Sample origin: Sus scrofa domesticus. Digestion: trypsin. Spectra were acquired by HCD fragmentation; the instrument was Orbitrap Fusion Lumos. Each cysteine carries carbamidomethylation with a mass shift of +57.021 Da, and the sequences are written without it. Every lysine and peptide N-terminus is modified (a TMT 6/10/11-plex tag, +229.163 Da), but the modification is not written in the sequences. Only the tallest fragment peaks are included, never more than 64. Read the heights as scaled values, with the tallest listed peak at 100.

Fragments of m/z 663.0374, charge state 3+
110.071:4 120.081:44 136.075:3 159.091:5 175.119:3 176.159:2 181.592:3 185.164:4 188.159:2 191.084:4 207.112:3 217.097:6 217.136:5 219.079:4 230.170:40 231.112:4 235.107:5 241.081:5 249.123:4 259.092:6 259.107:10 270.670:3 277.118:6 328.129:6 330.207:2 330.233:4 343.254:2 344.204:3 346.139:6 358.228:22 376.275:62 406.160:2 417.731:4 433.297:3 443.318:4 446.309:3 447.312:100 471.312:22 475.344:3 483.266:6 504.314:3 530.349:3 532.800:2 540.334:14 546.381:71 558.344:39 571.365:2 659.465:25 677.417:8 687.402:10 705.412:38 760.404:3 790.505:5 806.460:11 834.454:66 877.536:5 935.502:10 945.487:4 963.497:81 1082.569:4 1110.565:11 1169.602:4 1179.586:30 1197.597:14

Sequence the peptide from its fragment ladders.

Precursor m/z 663.0374, charge 3+, neutral mass 1986.090 Da.

y series (read from the C-terminus; start 19.018, water plus a proton):
y1 376.275: +357.257 = K(+229.16)
y2 447.312: +71.037 = A
y3 546.381: +99.069 = V
y4 659.465: +113.084 = L/I
y5 790.505: +131.040 = M
y6 877.536: +87.031 = S
From the final y ion to the full peptide (MH+): 1109.56 = a gap, not read here

b ladder as read from the N-terminus, with a proton (1.007) as the base:
b1 358.228: +357.221 = Q with the terminal +229.16
b2 471.312: +113.084 = L/I
b3 558.344: +87.032 = S
b4 705.412: +147.068 = F
b5 834.454: +129.042 = E
b6 963.497: +129.043 = E
b7 1110.565: +147.068 = F
b8 1197.597: +87.032 = S

matched_peptide = QLSFEEFSMLVAK; calculated_mass = 1986.090 Da. Caveat: nothing in these steps tells L from I.

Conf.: very high
Peak identities: 447.312 is y2, 963.497 is b6, 546.381 is y3, 834.454 is b5, 376.275 is y1, 120.081 is F immonium, 230.170 is tag ion, 558.344 is b3, 705.412 is b4, 1179.586 is b8-H2O, 659.465 is y4, 471.312 is b2, 358.228 is b1, 1197.597 is b8, 540.334 is b3-H2O, 806.460 is a5, 1110.565 is b7, 935.502 is a6, 687.402 is b4-H2O, 259.107 is FE-H2O internal, 677.417 is a4, 217.097 is SF-H2O internal, 277.118 is FE internal, 259.092 is EE internal, 790.505 is y5, 235.107 is SF internal, 241.081 is EE-H2O internal, 877.536 is y6, 1082.569 is a7, 330.233 is y4 2+, 249.123 is FE-CO internal, 443.318 is a2, 1169.602 is a8, 191.084 is SM-CO internal, 219.079 is SM internal, 945.487 is b6-H2O, 207.112 is SF-CO internal, 530.349 is a3, 406.160 is FEE internal